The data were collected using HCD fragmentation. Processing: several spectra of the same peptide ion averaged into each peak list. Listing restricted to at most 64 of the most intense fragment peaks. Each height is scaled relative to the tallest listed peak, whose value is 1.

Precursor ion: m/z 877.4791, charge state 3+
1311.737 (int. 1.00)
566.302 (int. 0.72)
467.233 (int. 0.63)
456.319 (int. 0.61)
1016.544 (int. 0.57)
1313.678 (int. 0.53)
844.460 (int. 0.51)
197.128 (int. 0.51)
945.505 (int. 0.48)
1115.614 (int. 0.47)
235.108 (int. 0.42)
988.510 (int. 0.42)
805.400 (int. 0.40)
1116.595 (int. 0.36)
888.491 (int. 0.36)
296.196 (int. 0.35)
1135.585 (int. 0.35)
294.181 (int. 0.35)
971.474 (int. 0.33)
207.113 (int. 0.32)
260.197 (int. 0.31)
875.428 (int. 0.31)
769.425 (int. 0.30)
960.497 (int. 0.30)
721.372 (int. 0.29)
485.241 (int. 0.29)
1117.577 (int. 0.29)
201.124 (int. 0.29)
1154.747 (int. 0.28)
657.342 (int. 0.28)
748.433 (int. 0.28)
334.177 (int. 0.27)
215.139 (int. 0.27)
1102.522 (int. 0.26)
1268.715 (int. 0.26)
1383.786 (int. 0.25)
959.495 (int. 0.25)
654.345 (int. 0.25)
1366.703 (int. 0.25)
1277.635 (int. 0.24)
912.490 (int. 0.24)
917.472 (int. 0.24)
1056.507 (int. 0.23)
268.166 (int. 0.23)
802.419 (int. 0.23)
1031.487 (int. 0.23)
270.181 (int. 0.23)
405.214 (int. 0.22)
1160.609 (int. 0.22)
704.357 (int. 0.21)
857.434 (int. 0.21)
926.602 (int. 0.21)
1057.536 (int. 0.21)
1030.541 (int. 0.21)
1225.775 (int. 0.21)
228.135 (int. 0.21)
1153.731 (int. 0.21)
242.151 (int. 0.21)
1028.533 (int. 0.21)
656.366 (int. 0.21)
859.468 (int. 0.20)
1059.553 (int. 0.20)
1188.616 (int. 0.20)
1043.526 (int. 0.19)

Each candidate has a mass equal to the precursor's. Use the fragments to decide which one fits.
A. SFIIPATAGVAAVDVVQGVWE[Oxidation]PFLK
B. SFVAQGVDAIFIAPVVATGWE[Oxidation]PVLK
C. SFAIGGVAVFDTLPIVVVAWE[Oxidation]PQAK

It is B, SFVAQGVDAIFIAPVVATGWE[Oxidation]PVLK. How many b and y ions does each candidate match? 3 for A, 15 for B and 3 for C.

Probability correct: 0.99
Peak annotations:
207.11,a2
235.11,b2
260.20,y2
268.17,internal-APV
270.18,internal-VVA
296.20,internal-PVV
334.18,b3
405.21,b4
456.32,y4
656.37,y12++
748.43,y14++
769.43,y6-H2O
844.46,y7
875.43,b9
945.51,y8
971.47,b10-NH3
988.51,b10
1016.54,y9
1115.61,y10
1117.58,b11-H2O
1135.59,b11
1311.74,y12